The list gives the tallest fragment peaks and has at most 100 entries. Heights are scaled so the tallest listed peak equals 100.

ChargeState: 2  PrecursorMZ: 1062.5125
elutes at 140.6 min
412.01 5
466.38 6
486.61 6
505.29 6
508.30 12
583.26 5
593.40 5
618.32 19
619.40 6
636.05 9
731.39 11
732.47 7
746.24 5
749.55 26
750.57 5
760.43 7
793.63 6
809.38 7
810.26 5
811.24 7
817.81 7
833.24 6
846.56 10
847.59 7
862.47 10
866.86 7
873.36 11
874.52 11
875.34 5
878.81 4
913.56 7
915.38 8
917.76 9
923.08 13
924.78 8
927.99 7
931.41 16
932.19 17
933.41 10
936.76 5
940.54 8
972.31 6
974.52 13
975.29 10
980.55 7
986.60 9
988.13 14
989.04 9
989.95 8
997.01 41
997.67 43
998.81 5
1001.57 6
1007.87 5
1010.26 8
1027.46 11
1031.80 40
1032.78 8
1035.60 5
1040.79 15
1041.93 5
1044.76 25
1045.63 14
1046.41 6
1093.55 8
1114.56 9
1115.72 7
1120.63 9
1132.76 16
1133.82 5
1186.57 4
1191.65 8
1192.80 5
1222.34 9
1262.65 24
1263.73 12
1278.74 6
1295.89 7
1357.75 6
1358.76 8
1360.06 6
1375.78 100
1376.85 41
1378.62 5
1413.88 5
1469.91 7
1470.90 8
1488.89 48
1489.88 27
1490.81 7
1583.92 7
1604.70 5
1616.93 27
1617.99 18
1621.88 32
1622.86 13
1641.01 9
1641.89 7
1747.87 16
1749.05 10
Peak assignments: 508.30 [y4], 749.55 [y6 +LQ], 862.47 [y7 +I], 1278.74 [y11], 1621.88 [y14 +PMD], 932.19 [y16²⁺ +LK], 846.56 [b7], 1262.65 [b11], 1375.78 [b12 +I], 1488.89 [b13 +L], 1616.93 [b14 +Q], 1747.87 [b15 +M], 997.01 [b17²⁺ +NM], 618.32 [y5-H2O], 1357.75 [b12-H2O], 1358.76 [b12-NH3], 1470.90 [b13-H2O], 731.39 [b6 or y6-H2O], 1191.65 [y10 or b10], 750.57 [y6 iso1], 1263.73 [b11 iso1], 1376.85 [b12 iso1], 1489.88 [b13 iso1], 1617.99 [b14 iso1], 1622.86 [y14 iso1], 1749.05 [b15 iso1]
Proposed sequence: FNLKPMDSEEAILQMNML (prob. 98%)
PTMs: none; Chemical formula: C92H150N22O29S3; Calculated monoisotopic mass: 2123.0101 Da; Mass error: +0.2 ppm; Share of listed intensity explained: 46%; Cleavages seen: 9 of 17; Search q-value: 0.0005; Protein match: Ribosome hibernation promotion factor (yvyD, P28368); Species: Bacillus subtilis; Neutral mass: 2123.010 Da; Residues whose order the peaks leave open: F1-N2, L3-K4, P5-D7, S8-A11, N16-M17

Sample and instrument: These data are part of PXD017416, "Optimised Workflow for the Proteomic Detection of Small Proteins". Derived from Bacillus subtilis subsp. subtilis str. 168. Recorded for this sample: strain: 168 trp+; material: cells; extract: trypsin digest; method: LTQ Orbitrap Elite, CID. Digestion enzyme: trypsin. The method of fragmentation was CID. Fragment tolerance: 0.5 m/z.